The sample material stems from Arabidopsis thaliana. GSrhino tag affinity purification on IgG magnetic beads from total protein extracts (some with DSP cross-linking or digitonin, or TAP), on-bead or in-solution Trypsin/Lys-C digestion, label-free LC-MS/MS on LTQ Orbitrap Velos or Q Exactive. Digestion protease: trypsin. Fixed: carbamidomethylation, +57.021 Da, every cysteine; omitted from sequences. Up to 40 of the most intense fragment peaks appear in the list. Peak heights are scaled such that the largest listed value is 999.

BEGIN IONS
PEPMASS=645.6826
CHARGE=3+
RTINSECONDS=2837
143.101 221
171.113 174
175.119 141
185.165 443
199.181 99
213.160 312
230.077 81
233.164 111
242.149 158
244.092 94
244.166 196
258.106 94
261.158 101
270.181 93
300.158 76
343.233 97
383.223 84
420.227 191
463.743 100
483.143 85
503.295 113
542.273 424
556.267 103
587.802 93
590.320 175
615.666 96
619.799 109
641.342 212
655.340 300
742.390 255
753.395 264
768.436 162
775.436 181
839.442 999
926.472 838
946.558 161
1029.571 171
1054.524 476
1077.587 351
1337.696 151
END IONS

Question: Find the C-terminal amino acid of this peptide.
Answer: The residue is arginine (R).

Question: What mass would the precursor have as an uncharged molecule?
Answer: It comes to 1934.026 Da, via (m/z − 1.00728) × 3.

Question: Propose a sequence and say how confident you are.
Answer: AADQGLVILQSPTVGYFR (prob. 99%)

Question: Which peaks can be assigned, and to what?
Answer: int. GL = 171.113 | y1 = 175.119 | int. LV-CO = 185.165 | int. LV = 213.160 | int. LQ = 242.149 | int. DQ = 244.092 | b3 = 258.106 | int. GLV = 270.181 | y7(2+) = 420.227 | y8(2+) = 463.743 | y4 = 542.273 | b6 = 556.267 | y5 = 641.342 | b7 = 655.340 | y6 = 742.390 | b8 = 768.436 | y14(2+) = 775.436 | y7 = 839.442 | y8 = 926.472 | y9 = 1054.524

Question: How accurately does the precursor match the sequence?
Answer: Taking 645.6827 as the calculated m/z, the error equals -0.1 ppm.

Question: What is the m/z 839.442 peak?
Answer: mz=839.442; ion=y7; description=the last 7 residues (PTVGYFR), charge 1+

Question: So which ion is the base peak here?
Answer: m/z 839.442 represents y7, namely the last 7 residues (PTVGYFR), charge 1+.